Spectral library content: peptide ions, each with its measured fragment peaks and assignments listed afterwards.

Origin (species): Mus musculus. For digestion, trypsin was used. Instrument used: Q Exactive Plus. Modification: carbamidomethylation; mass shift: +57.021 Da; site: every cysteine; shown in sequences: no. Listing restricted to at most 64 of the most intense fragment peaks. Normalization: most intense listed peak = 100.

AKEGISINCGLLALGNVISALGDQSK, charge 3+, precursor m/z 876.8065
185.128 7 int(LA)
200.139 8 b2
201.123 6 int(IS)
223.144 55
223.180 6
234.145 9 y2
251.139 63
271.140 8 int(GNV)
285.156 8 int(LGN)
314.146 11
331.143 7 int(CGL)
336.228 32
344.194 7 y3-H2O
345.176 10 y3-NH3
362.204 14 y3
364.223 70
381.251 15
384.225 7 int(LGNV)
389.215 16
455.262 7
477.232 11 y4
492.282 65
499.288 8 b5
534.252 44 y5
536.282 11
558.284 6
563.318 23
615.341 6
623.314 26
632.336 6
647.334 31 y6
677.361 6
699.405 9 b7
718.373 31 y7
737.367 7
752.355 20
805.404 84 y8
808.408 10
856.464 6
865.440 26
879.444 6
918.488 100 y9
978.530 8
980.491 6
981.492 7
1017.559 16 y10
1030.499 7 b10
1057.568 6
1075.578 99
1115.575 6
1131.602 17 y11
1143.587 20 b11
1171.597 10 y12-NH3
1188.623 58 y12
1189.624 63 b24-NH3 2+
1214.620 7
1256.668 15 b12
1260.663 29
1284.678 6 y13-NH3
1301.705 15 y13
1327.700 18 b13
1372.748 12 y14
1440.787 6 b14
1485.791 8
Conf.: near certain, 99%

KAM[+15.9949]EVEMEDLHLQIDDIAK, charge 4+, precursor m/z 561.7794
159.092 27
167.082 28
170.044 16
175.119 28
183.113 20 b2-NH3
187.071 21
197.129 19
199.108 37
200.139 21 b2
201.124 39 y2-NH3
215.139 11
218.150 65 y2
223.155 18 int(LH-CO)
227.102 42
229.118 16 int(EV)
233.095 20
242.149 22 int(LQ)
243.134 15
244.093 15
251.149 41 int(LH)
274.149 30
277.085 10 int(M[+15.9949]E)
331.232 39 y3
347.174 30 b3
348.122 20 int(AM[+15.9949]E)
366.176 26 int(DLH)
376.155 38 int(M[+15.9949]EV)
412.217 19 b4-CH4SO
436.230 10
446.261 35 y4
448.221 27 a4
458.206 27 b4-H2O
476.217 100 b4
477.213 30
495.221 19 int(EDLH)
511.289 19 b5-CH4SO
526.792 22 y9 2+
535.299 26
547.291 26 a5
557.273 21 y14 3+
575.284 85 b5
583.334 22 y10 2+
607.314 17
622.330 11
640.333 22 b6-CH4SO
640.845 21 y11 2+
674.372 31 y6
696.363 18 y12-H2O 2+
704.327 70 b6
705.344 43
770.887 17 y13 2+
771.386 19 y13 2+ M+1
782.326 19
785.404 24 y7-NH3
791.446 21
802.431 53 y7
835.414 20 y14 2+
867.396 16
895.403 36
915.515 68 y8
994.457 17
1024.439 17
1052.570 31 y9
1079.507 18
Conf.: near certain, 99%

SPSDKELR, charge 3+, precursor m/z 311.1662
70.030 5
70.066 100 P immonium
72.082 19
74.061 8
84.045 14 E-H2O immonium
84.082 64 K-NH3 immonium
85.066 3
86.097 35 L/I immonium
87.056 4
88.040 6 D immonium
102.056 10 E immonium
104.053 3
110.072 7
112.088 3 R-NH3 immonium
116.072 5
120.081 4
129.103 43
130.051 3
130.087 10
136.076 5
141.066 7
141.103 3
143.118 3
147.113 19
157.061 3
157.098 21 a2
158.093 3 y1-NH3
159.077 5
175.072 3 int(SD-CO)
175.120 30 y1
185.093 11 b2
187.072 4
201.124 4
203.066 3 int(SD)
226.119 4
226.156 4
260.198 11
264.662 5 y4-NH3 2+
273.174 4 y4 2+
288.204 33 y2
297.193 3
300.120 4 int(PSD)
330.687 4 y5 2+
338.183 7
365.199 3 y6-H2O 2+
374.205 15 y6 2+
385.219 4
399.237 4 y3-H2O
402.247 3
409.222 3
417.247 19 y3
422.732 9 y7 2+
425.252 3
427.233 3
437.253 13
452.225 3
457.253 4
460.203 3 int(SDKE)
491.241 4
543.275 2
545.342 14 y4
552.281 9
660.366 8 y5
747.401 15 y6
Conf.: near certain, 99%